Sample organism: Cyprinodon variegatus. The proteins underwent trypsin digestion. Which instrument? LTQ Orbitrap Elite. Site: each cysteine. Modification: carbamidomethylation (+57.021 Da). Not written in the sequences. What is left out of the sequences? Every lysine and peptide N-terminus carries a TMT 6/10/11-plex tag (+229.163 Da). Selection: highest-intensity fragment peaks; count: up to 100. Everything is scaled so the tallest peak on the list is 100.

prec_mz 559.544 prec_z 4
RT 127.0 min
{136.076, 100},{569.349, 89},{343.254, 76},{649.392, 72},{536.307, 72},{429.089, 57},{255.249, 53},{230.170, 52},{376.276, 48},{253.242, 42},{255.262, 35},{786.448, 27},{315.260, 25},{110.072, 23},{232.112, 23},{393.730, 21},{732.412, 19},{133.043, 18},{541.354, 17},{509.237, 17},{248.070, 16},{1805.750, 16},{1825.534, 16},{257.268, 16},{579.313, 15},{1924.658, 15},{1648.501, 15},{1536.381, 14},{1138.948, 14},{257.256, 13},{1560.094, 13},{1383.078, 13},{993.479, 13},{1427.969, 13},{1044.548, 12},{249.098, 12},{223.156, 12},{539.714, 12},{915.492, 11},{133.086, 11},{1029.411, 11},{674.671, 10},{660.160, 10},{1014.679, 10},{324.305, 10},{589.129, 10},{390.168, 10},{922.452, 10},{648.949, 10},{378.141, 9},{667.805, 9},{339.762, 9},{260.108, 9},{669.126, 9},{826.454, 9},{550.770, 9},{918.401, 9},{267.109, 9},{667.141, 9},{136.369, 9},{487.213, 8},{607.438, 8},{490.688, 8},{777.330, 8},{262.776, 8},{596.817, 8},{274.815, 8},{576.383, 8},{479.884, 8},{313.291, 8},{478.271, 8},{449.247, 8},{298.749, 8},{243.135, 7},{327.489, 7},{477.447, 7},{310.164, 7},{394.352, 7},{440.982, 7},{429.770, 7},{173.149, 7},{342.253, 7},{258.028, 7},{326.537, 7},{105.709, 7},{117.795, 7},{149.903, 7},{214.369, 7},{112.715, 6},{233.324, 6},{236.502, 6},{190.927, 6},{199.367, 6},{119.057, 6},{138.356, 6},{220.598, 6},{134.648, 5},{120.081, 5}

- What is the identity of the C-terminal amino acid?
  Lysine, symbol K.

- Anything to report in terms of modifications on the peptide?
  No, there is none to report.

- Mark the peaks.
  376.276: y1 +K; 536.307: y2 +C; 649.392: y3 +I; 786.448: y4 +H; 393.730: y4++; 915.492: y5 +E; 579.313: y7++ +LE; 343.254: b1 +L; 569.349: b3 +PE; 732.412: b4 +Y; 449.247: y5-H2O++; 315.260: a1; 541.354: a3; 390.168: PEY internal; 509.237: LEEH internal; 110.072: Imm-H; 133.043: Imm-C(cam); 136.076: Imm-Y; 230.170: whole tag

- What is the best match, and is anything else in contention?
  LPEYSCVLEEHICK
Confidence: 99%

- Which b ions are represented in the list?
  b1, b3 and b4.

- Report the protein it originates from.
  Cytochrome P450 1A (A0A3Q2CQH2), residues 157 to 170.